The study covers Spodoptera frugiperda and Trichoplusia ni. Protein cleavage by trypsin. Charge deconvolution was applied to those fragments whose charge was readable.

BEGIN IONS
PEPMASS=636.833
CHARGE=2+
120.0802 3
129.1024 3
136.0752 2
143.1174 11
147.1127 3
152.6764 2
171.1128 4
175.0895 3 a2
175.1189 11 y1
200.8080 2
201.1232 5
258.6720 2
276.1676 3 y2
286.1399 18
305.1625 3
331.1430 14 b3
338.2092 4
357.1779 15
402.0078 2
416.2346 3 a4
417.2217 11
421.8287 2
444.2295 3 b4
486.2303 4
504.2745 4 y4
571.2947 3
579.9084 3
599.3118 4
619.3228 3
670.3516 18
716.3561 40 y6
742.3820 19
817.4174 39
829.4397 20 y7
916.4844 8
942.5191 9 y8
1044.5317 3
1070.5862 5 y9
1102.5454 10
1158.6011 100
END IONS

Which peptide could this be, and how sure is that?
AMQILPDVETR
Confidence in the match: secure
Lower-ranked matches: -